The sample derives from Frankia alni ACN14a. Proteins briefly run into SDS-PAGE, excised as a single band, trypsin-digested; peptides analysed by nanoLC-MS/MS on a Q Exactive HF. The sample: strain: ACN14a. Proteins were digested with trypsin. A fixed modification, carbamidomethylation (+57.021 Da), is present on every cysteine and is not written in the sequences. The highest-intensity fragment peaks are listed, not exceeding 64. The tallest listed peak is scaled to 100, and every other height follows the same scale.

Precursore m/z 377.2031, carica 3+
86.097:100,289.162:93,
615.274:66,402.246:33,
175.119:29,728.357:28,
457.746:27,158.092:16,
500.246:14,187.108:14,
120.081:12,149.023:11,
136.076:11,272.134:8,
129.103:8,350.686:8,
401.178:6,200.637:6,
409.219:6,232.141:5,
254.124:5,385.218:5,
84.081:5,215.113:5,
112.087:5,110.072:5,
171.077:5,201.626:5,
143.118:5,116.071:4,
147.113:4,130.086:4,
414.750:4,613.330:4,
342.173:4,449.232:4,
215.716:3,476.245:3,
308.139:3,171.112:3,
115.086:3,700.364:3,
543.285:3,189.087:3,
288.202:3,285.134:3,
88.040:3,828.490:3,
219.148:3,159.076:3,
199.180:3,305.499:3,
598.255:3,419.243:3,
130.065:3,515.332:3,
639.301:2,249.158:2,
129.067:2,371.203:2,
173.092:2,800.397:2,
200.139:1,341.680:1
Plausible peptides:
#1 DVREDLLGGR	99%
Modifications: none
Chemical formula: C46H80N16O17
Calculated monoisotopic mass: 1128.5887 Da
Precursor error: -1.1 ppm
Intensity explained: 71%
Backbone bonds with an ion: 7 of 9
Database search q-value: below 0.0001
Organism: Frankia alni
Neutral mass: 1128.587 Da
Order not fixed by the main ion series: D1-R3
Ions assigned: 86.097 (imm(L/I)), 88.040 (a1), 112.087 (imm(R-NH3)), 143.118 (LG-CO internal), 158.092 (y1-NH3), 171.112 (LG internal), 175.119 (y1), 187.108 (a2), 201.626 (y4++), 215.113 (y2-NH3), 232.141 (y2), 272.134 (y3-NH3), 289.162 (y3), 308.139 (b5++), 371.203 (b3), 385.218 (y4-NH3), 401.178 (RED internal), 402.246 (y4), 500.246 (b4), 515.332 (y5), 613.330 (y6-NH3), 615.274 (b5), 700.364 (a6), 728.357 (b6)